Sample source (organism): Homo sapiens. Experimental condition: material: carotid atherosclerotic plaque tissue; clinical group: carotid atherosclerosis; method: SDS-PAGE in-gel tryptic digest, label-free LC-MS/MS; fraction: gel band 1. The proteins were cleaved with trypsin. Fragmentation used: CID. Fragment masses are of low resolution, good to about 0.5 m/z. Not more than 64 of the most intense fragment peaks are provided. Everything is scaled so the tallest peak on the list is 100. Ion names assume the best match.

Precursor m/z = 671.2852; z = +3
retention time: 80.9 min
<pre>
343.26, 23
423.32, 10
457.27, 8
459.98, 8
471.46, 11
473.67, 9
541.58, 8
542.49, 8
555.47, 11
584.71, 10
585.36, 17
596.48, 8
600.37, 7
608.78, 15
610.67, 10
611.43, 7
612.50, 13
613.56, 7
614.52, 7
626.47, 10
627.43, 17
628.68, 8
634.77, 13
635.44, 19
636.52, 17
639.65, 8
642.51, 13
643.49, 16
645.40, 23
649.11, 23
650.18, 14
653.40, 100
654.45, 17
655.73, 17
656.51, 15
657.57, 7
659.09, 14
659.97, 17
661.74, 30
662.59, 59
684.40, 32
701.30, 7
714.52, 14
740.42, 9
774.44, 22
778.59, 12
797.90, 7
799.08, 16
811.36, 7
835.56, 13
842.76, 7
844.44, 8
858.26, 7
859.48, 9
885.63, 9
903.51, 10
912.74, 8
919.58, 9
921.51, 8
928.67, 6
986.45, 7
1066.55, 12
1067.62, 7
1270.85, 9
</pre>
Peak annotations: 343.26 y3 +PAR, 471.46 y4 +Q, 645.40 y5 +C[Propionamide], 774.44 y6 +E, 921.51 y7 +F, 584.71 y9++ +C[Carbamidomethyl]S, 714.52 y11++ +VC[Carbamidomethyl], 778.59 y12++ +Q, 457.27 b4, 585.36 b5 +Q, 844.44 b7 +VC[Carbamidomethyl], 835.56 b13++, 919.58 b15++ +PA, 903.51 y7-H2O, 986.45 b8-H2O, 684.40 b6 or b11++
Shortlist:
1. NNVEQVC[Carbamidomethyl]C[Carbamidomethyl]SFEC[Propionamide]QPAR, 75%
Measured neutral mass: 2010.834 Da